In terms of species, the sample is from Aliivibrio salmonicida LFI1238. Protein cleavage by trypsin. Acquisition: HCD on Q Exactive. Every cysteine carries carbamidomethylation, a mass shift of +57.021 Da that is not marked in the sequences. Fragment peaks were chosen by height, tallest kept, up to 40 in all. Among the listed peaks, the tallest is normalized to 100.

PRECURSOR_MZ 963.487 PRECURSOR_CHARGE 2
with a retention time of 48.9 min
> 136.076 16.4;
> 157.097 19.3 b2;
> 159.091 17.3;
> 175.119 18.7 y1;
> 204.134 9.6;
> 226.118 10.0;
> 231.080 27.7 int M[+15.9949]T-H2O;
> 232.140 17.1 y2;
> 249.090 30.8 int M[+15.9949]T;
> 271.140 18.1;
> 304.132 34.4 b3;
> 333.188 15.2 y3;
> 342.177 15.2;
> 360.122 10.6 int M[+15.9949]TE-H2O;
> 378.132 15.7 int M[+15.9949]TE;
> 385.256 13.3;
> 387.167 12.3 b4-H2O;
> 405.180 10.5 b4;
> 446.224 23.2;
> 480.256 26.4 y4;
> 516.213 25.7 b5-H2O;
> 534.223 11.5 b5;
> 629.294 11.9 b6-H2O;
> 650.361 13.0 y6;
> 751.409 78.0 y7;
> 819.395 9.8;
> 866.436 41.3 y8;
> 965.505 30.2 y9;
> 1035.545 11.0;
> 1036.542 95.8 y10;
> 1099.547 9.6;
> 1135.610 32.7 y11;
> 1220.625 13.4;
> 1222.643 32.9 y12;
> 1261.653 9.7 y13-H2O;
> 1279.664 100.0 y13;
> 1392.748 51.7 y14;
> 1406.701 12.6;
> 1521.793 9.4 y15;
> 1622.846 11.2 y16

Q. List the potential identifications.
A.
1. GVM[+15.9949]TELGSVAVDTGIFTGR (high)

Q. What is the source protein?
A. Phosphoenolpyruvate carboxykinase (ATP) (pckA, B6EGP7), residues 49 to 67.

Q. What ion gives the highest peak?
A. m/z 1279.664 is identified as y13, representing the last 13 residues (GSVAVDTGIFTGR), charge 1+.